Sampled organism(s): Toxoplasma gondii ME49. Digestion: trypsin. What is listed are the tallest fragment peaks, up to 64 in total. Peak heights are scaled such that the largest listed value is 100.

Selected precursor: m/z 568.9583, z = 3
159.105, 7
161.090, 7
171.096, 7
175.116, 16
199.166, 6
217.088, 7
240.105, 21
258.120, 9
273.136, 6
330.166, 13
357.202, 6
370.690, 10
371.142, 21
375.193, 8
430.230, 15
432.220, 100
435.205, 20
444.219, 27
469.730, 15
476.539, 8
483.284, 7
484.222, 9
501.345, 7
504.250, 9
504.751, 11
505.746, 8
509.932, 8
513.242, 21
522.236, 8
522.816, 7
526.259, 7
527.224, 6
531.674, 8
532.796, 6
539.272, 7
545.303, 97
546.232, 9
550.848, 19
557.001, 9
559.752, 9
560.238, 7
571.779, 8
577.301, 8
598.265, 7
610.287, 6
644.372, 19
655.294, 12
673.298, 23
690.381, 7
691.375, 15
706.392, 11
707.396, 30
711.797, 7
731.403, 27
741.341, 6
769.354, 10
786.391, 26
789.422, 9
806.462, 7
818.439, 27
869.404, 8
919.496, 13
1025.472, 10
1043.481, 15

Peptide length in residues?
Residues: 16.

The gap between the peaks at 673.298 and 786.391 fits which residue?
Observed difference: 113.093. Matching residue: leucine or isoleucine (L/I). Residue mass: 113.084.

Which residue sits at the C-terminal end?
R, that is, arginine.

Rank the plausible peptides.
QQMLDGITSSVLGAER
Certainty: firm
Runners-up: none

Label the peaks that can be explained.
175.116 [y1], 357.202 [y7-H2O 2+], 371.142 [b3-NH3], 375.193 [y3], 432.220 [y4], 484.222 [b4-NH3], 545.303 [y5], 598.265 [b5-H2O], 644.372 [y6], 655.294 [b6-H2O], 673.298 [b6], 731.403 [y7], 769.354 [b7-NH3], 786.391 [b7], 818.439 [y8], 869.404 [b8-H2O], 919.496 [y9], 1043.481 [b10-H2O]

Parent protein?
non-specific serine/threonine protein kinase (TGME49_253440, S8FAN7), residues 1456 to 1471.